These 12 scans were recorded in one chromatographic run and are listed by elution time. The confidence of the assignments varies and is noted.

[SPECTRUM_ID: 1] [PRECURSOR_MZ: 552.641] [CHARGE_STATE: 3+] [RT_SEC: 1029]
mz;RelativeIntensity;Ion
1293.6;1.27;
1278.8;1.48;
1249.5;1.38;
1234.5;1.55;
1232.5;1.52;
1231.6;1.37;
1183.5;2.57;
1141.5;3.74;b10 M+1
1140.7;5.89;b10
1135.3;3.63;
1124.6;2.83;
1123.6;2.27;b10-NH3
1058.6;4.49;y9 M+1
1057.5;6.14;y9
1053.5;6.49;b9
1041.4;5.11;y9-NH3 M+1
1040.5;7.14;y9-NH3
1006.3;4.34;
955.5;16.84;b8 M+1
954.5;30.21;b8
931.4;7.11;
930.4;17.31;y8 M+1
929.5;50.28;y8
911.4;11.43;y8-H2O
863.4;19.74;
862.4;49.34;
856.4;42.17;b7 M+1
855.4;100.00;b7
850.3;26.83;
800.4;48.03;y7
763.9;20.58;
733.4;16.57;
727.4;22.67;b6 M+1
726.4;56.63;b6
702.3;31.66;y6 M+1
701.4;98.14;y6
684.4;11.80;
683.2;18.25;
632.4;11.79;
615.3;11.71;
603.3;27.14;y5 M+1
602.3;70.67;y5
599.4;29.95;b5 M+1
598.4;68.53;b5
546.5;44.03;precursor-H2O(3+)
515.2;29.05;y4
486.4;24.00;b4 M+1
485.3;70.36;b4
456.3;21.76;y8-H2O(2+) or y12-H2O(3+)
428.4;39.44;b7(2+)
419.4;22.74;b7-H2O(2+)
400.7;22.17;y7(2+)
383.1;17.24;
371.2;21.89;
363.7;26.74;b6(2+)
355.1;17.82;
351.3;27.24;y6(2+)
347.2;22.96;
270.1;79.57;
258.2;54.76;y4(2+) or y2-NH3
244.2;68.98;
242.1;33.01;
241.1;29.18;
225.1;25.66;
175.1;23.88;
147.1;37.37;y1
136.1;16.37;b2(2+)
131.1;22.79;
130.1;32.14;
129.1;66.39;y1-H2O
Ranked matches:
#1 NRITLQEVVSHCKK with an M+1 precursor | highly likely

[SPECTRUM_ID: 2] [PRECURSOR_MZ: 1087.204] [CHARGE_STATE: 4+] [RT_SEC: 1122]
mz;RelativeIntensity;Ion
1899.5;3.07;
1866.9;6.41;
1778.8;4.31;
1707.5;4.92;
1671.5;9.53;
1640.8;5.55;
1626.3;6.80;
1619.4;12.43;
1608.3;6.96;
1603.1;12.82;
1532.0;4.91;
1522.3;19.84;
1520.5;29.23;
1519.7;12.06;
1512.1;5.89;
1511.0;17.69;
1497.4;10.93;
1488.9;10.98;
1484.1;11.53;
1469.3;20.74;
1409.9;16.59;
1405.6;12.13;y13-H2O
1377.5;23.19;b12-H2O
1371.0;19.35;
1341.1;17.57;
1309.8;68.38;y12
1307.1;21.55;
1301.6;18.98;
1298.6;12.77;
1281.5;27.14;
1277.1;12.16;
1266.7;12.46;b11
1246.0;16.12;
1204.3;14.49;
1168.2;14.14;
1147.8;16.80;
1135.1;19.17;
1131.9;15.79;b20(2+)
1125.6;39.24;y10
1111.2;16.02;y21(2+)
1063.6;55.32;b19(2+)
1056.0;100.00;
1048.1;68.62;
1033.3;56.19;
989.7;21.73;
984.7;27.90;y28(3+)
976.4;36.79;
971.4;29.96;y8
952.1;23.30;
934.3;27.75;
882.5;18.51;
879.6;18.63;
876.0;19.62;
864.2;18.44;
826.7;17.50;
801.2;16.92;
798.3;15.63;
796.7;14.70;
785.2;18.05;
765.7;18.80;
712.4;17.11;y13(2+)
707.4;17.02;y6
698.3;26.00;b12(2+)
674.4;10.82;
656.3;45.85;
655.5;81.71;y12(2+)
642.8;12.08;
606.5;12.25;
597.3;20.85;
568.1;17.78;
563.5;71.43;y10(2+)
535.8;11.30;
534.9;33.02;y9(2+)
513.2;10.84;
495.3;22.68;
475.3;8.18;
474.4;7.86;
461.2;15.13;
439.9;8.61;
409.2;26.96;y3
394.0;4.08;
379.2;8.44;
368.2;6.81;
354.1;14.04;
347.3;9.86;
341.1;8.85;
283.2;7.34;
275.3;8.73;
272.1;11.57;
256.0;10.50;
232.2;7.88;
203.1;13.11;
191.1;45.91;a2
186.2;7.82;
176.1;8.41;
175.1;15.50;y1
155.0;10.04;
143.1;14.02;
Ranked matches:
#1 SMSDPDQDFDKEPDSDSTKHSTPSNSSNPSGPPS(ph)PNSPHR | more likely than not
#2 SMSDPDQDFDKEPDSDSTKHSTPSNSSNPSGPPSPNS(ph)PHR | less likely
Localization is not certain.

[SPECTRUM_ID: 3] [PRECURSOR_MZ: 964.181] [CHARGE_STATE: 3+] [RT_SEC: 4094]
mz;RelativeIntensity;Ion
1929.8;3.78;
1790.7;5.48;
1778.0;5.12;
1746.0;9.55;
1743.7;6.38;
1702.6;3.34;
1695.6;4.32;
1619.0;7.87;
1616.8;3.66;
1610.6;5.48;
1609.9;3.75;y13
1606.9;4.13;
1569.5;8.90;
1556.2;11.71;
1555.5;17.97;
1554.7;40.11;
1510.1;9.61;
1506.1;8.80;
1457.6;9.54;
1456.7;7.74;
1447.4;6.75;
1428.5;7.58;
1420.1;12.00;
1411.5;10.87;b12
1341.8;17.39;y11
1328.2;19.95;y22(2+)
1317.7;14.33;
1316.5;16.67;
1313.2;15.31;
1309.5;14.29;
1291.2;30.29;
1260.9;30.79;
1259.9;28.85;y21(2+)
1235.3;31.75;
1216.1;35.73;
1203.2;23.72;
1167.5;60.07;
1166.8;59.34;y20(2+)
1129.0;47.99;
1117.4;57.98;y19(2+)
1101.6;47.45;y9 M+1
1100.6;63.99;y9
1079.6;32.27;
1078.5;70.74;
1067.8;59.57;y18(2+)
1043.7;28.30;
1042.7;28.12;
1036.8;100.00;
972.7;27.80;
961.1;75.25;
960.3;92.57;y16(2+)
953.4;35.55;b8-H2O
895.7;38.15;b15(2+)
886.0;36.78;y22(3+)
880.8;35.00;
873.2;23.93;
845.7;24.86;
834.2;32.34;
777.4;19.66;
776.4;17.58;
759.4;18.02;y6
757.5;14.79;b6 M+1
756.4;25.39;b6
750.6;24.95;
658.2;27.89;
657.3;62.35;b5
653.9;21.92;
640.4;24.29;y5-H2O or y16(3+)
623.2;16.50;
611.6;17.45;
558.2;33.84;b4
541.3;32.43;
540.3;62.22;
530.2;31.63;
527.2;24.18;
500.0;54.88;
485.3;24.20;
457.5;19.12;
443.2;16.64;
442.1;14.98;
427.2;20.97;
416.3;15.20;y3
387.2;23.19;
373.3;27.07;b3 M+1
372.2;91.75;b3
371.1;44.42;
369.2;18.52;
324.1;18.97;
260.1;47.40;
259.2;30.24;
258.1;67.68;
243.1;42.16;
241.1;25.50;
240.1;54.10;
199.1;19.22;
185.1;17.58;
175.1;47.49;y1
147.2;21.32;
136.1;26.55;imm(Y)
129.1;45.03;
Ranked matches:
#1 YAHWVVSQPPDMHLKPLMTELLKR with an M+1 precursor | almost certain
PTMs: none
Calculated monoisotopic mass: 2888.5193 Da

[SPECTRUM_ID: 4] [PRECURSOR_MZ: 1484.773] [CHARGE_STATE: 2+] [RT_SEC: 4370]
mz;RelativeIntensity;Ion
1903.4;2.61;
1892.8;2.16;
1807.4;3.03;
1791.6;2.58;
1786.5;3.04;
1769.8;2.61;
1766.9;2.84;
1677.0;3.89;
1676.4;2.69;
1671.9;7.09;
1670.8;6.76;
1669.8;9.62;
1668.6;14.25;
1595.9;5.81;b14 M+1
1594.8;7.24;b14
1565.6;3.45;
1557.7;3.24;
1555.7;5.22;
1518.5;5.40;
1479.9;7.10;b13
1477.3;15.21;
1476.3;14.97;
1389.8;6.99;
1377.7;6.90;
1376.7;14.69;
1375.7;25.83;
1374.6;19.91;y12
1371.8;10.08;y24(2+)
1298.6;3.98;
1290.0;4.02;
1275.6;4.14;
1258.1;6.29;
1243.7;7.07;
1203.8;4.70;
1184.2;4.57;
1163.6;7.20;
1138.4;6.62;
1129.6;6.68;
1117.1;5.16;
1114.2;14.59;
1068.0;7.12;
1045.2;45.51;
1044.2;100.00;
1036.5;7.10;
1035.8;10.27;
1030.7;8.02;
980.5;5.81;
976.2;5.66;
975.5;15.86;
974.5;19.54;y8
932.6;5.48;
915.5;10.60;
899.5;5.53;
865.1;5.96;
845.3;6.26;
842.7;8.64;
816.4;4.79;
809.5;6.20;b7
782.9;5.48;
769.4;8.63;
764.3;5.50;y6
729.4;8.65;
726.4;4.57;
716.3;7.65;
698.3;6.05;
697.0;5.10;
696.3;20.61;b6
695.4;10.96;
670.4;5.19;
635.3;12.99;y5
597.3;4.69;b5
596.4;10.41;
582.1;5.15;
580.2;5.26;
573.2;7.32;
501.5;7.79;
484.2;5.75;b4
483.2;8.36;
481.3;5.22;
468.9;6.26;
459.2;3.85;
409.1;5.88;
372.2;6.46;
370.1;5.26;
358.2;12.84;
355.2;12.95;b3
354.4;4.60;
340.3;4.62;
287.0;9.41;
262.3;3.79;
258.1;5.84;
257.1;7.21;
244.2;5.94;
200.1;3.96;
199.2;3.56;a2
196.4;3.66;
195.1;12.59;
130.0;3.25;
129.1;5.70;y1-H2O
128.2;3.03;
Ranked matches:
#1 IIQQ(deam)IVIQNDKGQDPDSTPLENFNIK | about even
#2 IIQQIVIQNDKGQ(deam)DPDSTPLENFNIK | less likely
Localization is not certain.

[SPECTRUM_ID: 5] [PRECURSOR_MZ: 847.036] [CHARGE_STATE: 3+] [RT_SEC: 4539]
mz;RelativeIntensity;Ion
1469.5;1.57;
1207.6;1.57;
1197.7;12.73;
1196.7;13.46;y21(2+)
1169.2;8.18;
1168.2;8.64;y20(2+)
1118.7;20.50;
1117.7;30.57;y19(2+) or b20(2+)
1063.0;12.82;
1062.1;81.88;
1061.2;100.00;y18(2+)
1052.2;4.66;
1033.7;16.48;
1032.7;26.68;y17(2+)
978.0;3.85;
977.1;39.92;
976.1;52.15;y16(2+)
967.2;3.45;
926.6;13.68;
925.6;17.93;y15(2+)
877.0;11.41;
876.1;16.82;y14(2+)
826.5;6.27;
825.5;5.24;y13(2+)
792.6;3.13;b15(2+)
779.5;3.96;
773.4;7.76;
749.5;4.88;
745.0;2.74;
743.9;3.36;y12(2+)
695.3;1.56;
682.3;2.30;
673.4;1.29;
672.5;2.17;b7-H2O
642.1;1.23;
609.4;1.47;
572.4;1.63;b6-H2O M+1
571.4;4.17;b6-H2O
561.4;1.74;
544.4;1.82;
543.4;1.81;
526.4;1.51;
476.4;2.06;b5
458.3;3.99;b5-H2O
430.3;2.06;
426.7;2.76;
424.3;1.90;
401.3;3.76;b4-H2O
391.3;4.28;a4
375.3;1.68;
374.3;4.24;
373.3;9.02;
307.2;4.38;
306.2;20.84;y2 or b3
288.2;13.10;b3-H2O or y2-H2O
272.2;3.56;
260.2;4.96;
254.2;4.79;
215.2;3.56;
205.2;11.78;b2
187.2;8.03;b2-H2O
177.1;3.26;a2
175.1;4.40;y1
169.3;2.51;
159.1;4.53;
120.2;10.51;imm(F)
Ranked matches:
#1 FGTLGLTVTYCCRGE[-18.0106]EENM[+15.9949]MMR | less likely
#2 FGTLGLTVTYCCRGEEE[-18.0106]NM[+15.9949]MMR | less likely
#3 FGTLGLTVTYCCRGEE[-18.0106]ENM[+15.9949]MMR | less likely
Localization is not certain.

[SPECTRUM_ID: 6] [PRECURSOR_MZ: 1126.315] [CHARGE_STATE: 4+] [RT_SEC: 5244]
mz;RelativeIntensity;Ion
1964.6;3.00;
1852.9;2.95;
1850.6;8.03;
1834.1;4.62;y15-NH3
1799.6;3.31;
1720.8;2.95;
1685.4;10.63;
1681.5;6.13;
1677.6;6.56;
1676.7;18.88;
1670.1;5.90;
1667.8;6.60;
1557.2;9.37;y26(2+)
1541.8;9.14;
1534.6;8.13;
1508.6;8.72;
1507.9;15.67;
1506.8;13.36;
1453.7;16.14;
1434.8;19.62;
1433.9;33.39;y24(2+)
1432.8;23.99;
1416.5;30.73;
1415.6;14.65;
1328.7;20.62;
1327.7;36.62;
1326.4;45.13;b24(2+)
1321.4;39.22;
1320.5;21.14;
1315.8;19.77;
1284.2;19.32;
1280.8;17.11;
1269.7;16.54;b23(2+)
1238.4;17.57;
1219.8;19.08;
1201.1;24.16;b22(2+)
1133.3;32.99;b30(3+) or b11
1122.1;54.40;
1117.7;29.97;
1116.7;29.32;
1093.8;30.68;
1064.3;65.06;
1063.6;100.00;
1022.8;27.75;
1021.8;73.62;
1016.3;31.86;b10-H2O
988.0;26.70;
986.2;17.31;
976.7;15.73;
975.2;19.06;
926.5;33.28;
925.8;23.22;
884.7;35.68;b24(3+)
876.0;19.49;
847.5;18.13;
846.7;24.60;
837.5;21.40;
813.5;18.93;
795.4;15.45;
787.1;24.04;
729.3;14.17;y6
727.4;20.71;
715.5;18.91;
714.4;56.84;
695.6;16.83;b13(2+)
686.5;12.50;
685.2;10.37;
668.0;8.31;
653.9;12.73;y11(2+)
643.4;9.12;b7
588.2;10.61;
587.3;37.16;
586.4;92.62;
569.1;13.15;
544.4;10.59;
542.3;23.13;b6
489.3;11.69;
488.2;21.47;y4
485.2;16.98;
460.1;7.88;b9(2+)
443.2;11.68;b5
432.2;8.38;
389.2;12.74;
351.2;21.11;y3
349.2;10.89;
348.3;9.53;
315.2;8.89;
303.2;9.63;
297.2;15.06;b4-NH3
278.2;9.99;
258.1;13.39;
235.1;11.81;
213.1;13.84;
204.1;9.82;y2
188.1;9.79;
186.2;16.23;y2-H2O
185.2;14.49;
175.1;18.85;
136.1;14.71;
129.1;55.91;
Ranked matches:
#1 AGKGEVTFEDVKQVFGQTTIHQHIPFNWDSEFVQLHFGK with an M+1 precursor | highly likely
PTMs: none
Calculated monoisotopic mass: 4500.2291 Da

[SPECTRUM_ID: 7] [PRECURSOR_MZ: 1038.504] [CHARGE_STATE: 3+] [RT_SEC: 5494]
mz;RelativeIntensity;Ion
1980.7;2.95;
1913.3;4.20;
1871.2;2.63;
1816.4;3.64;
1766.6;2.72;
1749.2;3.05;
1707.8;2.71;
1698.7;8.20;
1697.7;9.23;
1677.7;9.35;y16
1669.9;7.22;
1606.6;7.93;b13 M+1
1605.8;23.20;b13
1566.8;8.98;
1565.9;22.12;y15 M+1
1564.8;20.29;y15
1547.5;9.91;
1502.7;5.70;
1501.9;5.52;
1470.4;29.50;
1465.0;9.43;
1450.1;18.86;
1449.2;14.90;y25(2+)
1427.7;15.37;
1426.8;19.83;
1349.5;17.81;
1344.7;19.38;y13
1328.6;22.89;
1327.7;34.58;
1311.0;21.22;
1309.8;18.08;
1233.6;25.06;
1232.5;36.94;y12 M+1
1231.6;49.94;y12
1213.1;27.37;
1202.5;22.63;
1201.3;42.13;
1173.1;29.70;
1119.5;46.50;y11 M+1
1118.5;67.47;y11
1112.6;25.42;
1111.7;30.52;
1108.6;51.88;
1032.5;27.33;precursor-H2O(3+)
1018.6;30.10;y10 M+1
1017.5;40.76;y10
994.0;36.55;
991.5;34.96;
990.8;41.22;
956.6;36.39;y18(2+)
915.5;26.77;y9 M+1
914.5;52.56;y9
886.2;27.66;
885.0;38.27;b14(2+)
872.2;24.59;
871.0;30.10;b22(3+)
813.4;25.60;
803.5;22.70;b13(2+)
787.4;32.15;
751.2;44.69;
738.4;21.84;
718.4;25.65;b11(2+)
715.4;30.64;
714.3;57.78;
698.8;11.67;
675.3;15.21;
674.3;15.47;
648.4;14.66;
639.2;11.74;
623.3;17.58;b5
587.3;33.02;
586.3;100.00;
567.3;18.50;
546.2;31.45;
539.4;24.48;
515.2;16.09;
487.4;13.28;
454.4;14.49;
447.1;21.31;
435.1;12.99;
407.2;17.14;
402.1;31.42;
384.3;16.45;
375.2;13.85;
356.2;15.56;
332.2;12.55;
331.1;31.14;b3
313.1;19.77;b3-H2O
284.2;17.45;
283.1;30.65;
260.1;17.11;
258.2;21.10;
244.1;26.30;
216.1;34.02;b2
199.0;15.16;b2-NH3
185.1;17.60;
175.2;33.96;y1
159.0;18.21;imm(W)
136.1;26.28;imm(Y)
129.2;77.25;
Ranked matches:
#1 SKDYEFMWNPHLGYILTCPSNLGTGLR with an M+1 precursor | highly likely

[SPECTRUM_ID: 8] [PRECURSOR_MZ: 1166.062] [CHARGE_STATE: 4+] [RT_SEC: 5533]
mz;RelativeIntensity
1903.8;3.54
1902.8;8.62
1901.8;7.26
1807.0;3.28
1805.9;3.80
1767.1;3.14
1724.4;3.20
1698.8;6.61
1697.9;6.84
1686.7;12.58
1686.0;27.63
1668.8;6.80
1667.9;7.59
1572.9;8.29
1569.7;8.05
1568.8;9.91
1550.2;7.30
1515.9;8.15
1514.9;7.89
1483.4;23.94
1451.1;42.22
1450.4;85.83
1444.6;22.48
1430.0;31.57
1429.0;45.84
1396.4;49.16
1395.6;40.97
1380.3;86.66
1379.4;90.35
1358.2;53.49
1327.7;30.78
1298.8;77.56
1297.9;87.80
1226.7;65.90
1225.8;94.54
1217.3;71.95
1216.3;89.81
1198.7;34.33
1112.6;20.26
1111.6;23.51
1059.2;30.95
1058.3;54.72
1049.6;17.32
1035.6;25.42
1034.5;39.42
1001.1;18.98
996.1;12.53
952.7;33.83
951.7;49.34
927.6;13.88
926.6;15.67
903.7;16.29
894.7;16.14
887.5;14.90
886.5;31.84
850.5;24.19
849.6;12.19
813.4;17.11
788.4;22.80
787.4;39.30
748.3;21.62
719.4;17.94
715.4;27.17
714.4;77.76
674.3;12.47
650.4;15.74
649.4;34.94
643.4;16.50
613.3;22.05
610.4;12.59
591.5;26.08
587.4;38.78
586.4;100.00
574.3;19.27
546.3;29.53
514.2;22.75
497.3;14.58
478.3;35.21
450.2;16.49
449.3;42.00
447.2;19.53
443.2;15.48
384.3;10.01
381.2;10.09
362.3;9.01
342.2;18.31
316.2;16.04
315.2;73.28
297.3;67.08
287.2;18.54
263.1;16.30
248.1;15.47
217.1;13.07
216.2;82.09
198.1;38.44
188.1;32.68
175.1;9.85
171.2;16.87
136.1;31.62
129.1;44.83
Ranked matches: none found

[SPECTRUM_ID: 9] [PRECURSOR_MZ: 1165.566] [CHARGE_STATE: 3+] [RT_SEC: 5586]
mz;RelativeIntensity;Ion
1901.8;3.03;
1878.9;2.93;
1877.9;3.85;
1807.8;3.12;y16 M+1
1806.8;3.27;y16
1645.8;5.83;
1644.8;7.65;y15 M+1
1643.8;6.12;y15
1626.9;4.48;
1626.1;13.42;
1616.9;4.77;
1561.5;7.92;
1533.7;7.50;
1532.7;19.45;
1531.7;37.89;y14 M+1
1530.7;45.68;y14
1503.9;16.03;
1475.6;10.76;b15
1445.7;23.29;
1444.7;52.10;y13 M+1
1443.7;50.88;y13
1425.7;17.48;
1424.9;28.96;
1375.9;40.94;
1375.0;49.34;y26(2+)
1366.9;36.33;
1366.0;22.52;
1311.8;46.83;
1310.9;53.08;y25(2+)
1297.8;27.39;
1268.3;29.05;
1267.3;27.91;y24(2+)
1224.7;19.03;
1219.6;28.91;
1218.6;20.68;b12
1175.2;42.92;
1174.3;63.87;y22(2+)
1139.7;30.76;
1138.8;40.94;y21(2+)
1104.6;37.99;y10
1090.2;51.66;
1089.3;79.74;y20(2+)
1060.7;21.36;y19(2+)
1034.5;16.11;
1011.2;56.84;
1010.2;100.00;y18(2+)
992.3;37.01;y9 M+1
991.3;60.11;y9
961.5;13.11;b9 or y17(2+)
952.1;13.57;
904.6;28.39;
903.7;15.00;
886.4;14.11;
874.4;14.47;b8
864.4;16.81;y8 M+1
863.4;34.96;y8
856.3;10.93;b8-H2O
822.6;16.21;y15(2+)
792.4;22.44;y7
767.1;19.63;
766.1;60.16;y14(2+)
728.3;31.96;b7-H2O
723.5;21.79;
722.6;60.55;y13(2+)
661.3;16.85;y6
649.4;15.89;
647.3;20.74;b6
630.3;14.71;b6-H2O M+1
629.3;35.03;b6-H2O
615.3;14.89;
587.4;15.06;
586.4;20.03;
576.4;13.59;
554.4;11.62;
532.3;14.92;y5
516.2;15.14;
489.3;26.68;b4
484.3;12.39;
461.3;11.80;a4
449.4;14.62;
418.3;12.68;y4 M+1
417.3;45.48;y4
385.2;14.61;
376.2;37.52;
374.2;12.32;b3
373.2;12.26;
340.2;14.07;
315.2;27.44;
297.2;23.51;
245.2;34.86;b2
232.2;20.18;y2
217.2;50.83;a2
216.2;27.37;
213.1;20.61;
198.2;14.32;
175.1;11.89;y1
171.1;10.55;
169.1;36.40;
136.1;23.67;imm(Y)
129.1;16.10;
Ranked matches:
#1 LMEDGTVQSSVAVGTPDYISPEILQAMEDGKGR with an M+1 precursor | highly likely
PTMs: none
Calculated monoisotopic mass: 3492.6753 Da

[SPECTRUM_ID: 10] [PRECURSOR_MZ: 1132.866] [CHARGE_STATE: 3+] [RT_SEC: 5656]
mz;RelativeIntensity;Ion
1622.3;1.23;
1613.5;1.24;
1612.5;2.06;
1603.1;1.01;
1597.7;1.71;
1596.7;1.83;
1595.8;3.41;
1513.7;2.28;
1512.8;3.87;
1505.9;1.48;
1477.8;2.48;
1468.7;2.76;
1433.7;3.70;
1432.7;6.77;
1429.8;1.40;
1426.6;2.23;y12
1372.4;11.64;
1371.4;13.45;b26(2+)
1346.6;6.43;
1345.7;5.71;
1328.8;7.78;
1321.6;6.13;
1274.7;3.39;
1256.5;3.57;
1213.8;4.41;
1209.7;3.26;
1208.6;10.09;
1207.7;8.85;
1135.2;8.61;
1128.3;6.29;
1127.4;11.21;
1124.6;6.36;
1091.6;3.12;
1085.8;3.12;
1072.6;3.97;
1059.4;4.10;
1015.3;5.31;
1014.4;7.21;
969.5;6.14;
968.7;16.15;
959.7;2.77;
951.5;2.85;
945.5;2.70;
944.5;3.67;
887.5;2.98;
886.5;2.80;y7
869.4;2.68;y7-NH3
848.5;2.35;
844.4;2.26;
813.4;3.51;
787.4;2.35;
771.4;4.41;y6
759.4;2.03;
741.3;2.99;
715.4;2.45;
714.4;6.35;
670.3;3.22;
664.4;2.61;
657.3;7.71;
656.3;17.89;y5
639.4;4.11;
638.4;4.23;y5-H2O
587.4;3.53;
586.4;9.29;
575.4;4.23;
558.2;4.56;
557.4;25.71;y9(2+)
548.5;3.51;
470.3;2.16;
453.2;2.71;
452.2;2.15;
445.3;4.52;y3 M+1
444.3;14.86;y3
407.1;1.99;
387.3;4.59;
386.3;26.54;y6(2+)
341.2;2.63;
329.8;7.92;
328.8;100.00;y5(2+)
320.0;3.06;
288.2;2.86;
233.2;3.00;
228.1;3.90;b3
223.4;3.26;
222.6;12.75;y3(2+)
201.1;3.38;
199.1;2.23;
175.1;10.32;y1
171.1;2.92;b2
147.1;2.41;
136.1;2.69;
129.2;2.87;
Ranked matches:
#1 AVGEPM[+15.9949]RPLAEECCQLGLGLCD[-18.0106]QVDDPDLRR | less likely
#2 AVGEPM[+15.9949]RPLAE[-18.0106]ECCQLGLGLCDQVDDPDLRR | less likely
#3 AVGE[-18.0106]PM[+15.9949]RPLAEECCQLGLGLCDQVDDPDLRR | less likely
Localization is not certain.

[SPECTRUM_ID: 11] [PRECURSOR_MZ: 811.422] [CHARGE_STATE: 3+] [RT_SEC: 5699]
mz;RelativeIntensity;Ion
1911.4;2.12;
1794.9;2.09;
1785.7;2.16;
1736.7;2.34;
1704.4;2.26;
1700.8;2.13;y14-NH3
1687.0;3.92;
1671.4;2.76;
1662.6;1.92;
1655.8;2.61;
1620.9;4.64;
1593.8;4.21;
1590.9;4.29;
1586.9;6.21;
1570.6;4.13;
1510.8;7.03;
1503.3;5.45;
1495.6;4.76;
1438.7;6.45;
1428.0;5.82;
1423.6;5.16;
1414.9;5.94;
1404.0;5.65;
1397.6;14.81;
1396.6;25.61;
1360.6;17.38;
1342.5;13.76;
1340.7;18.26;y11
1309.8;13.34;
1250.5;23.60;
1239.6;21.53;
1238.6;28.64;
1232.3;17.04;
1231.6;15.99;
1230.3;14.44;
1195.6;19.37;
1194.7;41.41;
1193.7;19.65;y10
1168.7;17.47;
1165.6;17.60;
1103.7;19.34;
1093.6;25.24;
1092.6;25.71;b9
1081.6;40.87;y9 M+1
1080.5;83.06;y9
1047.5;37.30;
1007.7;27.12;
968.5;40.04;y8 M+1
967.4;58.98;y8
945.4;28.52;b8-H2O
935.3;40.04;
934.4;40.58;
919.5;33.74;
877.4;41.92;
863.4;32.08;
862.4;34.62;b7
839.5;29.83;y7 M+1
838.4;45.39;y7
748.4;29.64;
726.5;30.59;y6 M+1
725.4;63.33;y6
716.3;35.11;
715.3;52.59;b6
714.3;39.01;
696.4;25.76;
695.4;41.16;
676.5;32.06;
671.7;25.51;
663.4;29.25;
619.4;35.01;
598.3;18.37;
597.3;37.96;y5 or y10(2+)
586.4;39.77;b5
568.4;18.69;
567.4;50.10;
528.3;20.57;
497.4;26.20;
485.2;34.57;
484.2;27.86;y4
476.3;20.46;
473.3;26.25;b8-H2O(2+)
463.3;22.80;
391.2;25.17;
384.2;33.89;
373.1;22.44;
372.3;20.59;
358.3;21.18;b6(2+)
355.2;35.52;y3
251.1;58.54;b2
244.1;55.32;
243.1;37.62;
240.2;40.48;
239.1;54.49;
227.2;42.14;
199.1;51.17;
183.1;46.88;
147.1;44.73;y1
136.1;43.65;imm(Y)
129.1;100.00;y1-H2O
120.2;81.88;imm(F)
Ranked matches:
#1 HLTYAEFTQ(deam)FLLEIQLEHAK | more likely than not
#2 HLTYAEFTQFLLEIQ(deam)LEHAK | less likely
Localization is not certain.

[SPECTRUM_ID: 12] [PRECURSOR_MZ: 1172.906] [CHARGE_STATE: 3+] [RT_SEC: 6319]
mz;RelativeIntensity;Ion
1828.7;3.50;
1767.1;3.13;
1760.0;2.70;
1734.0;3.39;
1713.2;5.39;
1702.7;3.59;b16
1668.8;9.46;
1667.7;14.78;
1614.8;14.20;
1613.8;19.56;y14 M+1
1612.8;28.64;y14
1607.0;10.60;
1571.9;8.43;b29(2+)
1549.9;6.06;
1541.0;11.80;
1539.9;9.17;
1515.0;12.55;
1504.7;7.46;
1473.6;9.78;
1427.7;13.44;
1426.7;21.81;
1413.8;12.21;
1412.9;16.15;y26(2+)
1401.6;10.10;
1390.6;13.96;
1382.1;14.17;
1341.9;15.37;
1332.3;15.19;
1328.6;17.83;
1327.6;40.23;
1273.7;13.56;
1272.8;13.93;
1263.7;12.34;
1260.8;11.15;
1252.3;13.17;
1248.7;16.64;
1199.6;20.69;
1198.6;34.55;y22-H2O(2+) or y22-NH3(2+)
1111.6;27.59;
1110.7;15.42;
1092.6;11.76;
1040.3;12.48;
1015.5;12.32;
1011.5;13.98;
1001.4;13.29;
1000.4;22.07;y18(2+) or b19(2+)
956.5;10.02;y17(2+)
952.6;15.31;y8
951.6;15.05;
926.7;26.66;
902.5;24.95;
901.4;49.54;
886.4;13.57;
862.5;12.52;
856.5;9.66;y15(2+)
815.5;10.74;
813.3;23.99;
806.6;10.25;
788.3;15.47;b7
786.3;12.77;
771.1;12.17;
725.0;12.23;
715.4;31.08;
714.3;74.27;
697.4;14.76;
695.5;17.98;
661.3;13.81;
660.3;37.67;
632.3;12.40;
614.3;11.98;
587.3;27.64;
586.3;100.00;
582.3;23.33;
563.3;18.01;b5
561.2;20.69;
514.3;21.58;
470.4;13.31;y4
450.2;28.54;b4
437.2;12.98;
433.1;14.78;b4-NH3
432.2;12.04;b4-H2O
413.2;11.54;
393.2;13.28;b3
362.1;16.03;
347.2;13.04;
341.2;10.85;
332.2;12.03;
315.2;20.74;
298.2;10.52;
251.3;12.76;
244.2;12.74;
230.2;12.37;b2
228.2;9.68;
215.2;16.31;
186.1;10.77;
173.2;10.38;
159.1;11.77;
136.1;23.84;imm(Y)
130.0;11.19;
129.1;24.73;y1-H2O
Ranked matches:
#1 NDYGIQPNCPAVPFSVTVPDMTESPTFHPLLK with an M+2 precursor | highly likely

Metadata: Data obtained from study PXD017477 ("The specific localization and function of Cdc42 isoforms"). Source organism: Homo sapiens. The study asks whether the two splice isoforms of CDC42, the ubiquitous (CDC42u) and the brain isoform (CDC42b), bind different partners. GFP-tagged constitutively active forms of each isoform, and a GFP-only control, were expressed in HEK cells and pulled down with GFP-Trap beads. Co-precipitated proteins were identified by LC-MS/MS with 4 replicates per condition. GFP-Trap pull-down from transfected HEK cell lysates, on-bead trypsin/LysC digestion, C18 StageTip desalting; nanoLC C18 50 cm, 100 min gradient, Orbitrap Fusion with HCD and ion-trap MS/MS; Sequest HT/Proteome Discoverer search results (.msf). Recorded for this sample: strain: HEK; material: cell lysate; extract: GFP-Trap immunoprecipitation, on-bead trypsin/LysC digest; time: 2 days after transfection. The protease used was trypsin. The mass spectrometer used was Orbitrap Fusion, with HCD as the fragmentation method. Low-resolution MS/MS; allow 0.5 m/z on fragment masses.